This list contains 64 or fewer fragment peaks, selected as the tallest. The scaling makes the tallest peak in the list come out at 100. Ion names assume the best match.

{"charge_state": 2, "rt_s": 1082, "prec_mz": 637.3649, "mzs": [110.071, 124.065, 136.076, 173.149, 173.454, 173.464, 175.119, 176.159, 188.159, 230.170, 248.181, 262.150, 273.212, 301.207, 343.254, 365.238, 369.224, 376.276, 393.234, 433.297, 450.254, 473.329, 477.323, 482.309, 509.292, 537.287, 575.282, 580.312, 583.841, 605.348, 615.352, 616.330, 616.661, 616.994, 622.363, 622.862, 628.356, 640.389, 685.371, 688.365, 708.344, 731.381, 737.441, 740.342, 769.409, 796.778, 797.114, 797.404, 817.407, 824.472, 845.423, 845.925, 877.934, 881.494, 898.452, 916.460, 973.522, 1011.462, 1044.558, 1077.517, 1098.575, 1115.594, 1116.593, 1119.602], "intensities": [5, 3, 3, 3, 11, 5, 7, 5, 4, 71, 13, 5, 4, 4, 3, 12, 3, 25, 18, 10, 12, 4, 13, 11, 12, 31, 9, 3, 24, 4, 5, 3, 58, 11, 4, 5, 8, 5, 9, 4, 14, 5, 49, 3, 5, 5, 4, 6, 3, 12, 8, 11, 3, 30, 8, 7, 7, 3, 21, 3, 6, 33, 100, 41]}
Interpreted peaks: 376.276: y1; 477.323: y2; 640.389: y3; 737.441: y4; 369.224: y4^2+; 824.472: y5; 881.494: y6; 393.234: b1; 450.254: b2; 537.287: b3; 797.404: b5; 898.452: b6; 616.330: b4-18; 365.238: a1; 509.292: a3; 769.409: a5; 628.356: precursor-18^2+; 136.076: immonium Y; 230.170: cleaved tag
Putative peptide: (tmt)-YGSPYTK(tmt)
Est. probability: 0.99
Formula: C54[13C]8H94N10[15N]2O16 | Error: +2.6 ppm | Bonds covered: 6 of 6 | From protein: Growth arrest-specific protein 6 (GAS6, Q14393) | Position in protein: 99-105 | Species: Homo sapiens | Measured neutral mass: 1272.715 Da

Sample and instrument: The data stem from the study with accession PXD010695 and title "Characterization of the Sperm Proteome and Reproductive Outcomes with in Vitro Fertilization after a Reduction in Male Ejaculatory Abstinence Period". Species of origin: Homo sapiens. Recorded for this sample: material: sperm from semen; clinical group: normal. Peptides were produced with trypsin as the protease. Fragment spectra were generated by HCD and measured on Orbitrap Fusion.